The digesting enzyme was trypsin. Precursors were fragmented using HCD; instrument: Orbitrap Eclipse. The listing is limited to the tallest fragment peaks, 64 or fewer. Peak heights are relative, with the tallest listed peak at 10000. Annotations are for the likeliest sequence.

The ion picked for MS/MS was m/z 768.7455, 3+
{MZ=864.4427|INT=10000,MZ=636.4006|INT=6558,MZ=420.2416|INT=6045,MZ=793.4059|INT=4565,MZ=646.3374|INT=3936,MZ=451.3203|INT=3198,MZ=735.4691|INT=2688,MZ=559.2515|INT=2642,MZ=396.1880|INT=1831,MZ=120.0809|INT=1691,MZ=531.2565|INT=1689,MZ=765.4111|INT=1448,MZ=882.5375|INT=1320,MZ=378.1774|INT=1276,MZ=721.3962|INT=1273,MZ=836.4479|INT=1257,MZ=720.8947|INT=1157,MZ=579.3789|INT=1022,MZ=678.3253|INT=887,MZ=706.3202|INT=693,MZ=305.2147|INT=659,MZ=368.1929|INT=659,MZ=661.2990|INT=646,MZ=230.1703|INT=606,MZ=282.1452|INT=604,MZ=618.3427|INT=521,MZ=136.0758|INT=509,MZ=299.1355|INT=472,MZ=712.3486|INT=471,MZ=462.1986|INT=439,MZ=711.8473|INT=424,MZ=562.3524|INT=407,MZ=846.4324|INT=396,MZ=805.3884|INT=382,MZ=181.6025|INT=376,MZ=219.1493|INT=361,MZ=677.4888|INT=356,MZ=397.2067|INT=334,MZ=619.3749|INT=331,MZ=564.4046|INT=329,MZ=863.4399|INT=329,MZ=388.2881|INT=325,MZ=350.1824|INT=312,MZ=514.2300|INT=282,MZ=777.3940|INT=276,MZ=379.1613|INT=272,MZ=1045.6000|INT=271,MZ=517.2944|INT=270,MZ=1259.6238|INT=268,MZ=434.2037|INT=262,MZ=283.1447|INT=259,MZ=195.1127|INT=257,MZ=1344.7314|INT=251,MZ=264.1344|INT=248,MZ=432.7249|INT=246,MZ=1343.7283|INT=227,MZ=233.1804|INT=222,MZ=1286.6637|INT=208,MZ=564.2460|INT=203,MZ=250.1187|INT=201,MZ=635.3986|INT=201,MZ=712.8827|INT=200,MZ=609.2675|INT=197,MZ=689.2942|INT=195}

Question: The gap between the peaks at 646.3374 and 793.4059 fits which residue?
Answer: The residue matching the gap of 147.0685 is phenylalanine (F), residue mass 147.0684.

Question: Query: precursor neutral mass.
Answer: It comes to 2303.215 Da, via (m/z − 1.00728) × 3.

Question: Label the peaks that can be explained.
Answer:
864.4427	b5
636.4006	y3
420.2416	b1
793.4059	b4
646.3374	b3
451.3203	y1
735.4691	y4
559.2515	internal-PPSNY
396.1880	internal-PPSN
120.0809	imm. F
765.4111	a4
882.5375	y5
721.3962	y10^2+ isotope
836.4479	a5
720.8947	y10^2+
579.3789	y2
706.3202	internal-PPSNYF
305.2147	cleaved tag
282.1452	internal-PPS
618.3427	a3
136.0758	imm. Y
299.1355	internal-PSN
462.1986	internal-PSNY
562.3524	y2-NH3
846.4324	b5-H2O
619.3749	y3-NH3
1045.6000	y6
517.2944	b2
1259.6238	b9
195.1127	internal-PP
1344.7314	y9 isotope
264.1344	internal-PPS-H2O
1343.7283	y9
609.2675	internal-PSNYF

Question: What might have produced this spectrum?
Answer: [TMTpro]-DPEFAPPSNYFVGQK[TMTpro], probability 99%

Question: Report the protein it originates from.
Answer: Coiled-coil domain-containing protein 174 (Ccdc174, Q3U155), residues 388 to 402.

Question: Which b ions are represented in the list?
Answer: b1, b2, b3, b4, b5 and b9.

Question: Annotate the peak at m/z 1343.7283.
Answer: The ion observed at m/z 1343.7283 is y9. It represents the last 9 residues (PSNYFVGQK), charge 1+.

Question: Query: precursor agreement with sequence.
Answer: The calculated value is m/z 768.7434, and the resulting error is +2.7 ppm.